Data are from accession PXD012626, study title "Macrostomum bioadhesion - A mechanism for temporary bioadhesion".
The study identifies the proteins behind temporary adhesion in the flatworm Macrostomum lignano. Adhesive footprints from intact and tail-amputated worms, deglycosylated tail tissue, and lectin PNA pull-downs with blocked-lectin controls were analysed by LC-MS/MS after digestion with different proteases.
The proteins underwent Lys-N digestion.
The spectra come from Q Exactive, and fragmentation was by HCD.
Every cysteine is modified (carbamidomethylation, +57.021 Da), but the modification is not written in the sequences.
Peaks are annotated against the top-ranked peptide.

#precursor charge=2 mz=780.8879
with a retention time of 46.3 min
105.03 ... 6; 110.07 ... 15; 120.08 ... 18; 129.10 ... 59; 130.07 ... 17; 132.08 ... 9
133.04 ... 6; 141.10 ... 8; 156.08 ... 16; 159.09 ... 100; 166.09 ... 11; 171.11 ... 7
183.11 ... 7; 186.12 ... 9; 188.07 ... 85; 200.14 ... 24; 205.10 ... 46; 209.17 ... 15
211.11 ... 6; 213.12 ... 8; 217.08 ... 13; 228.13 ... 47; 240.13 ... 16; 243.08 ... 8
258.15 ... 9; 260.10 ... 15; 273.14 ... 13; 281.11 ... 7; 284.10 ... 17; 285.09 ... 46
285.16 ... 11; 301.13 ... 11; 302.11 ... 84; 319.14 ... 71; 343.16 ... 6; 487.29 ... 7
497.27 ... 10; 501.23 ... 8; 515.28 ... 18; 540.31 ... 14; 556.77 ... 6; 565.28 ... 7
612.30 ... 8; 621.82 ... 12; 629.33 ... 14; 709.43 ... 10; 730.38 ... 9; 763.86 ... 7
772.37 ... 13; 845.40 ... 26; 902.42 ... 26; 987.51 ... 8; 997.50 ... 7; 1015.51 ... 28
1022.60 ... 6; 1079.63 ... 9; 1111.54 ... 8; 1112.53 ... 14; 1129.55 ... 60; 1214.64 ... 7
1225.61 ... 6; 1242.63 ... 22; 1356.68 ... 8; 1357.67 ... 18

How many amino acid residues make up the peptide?
14 residues long.

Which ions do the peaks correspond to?
205.10 y1; 319.14 y2; 258.15 b2; 515.28 b5; 629.33 b6; 730.38 b7; 845.40 b8; 902.42 b9; 1015.51 b10; 1129.55 b11; 565.28 b11^2; 1242.63 b12; 621.82 b12^2; 1356.68 b13; 301.13 y2-H2O; 302.11 y2-NH3; 240.13 b2-H2O; 497.27 b5-H2O; 612.30 b6-NH3; 997.50 b10-H2O; 1111.54 b11-H2O; 1112.53 b11-NH3; 556.77 b11-NH3^2; 1225.61 b12-NH3; 487.29 a5; 987.51 a10; 1214.64 a12; 772.37 precursor-NH3^2; 171.11 int(GL); 200.14 int(IN-CO); 217.08 int(TD); 228.13 int(IN); 285.16 int(GLN); 159.09 imm W

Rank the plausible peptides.
  KEGSINTDGLNINW [high]